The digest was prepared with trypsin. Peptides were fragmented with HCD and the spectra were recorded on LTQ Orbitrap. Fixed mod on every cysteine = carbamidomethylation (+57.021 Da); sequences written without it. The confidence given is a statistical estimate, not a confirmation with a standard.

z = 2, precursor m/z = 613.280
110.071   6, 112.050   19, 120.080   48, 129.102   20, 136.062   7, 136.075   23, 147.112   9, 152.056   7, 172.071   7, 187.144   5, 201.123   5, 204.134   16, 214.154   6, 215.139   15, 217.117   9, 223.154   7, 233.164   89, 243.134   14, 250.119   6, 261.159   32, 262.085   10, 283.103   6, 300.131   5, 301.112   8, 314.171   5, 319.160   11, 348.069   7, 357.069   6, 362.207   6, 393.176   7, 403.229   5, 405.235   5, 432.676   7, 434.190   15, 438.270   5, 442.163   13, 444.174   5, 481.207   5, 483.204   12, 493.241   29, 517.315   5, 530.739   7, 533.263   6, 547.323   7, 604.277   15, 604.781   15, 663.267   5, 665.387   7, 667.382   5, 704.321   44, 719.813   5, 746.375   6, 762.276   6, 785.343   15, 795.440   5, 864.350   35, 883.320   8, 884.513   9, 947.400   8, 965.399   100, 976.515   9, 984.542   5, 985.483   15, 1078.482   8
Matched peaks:
ion	m/z
y1 +K	147.112
y2 +G	204.134
y3 +D	319.160
y4 +D	434.190
y5 +V	533.263
y7 +GN	704.321
y8 +C	864.350
y8^2+	432.676
y9 +T	965.399
y9^2+	483.204
y10 +L	1078.482
b2 +FL	261.159
b3 +T	362.207
y1-18	129.102
y10-18^2+	530.739
a2	233.164
precursor-18^2+	604.277
internal-GN	172.071
internal-LT-28	187.144
internal-LT	215.139
internal-TC	262.085
internal-NVDD	444.174
immonium F	120.080
precursor-18^2+ M+1	604.781
Possible peptides:
1) FLTCGNVDDGK	almost certain, 99%
Mods: only the fixed ones | Intensity explained: 62% | Bonds covered: 9 of 10 | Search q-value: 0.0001 | Precursor neutral mass: 1224.545 Da | Order not fixed by the main ion series: G5-N6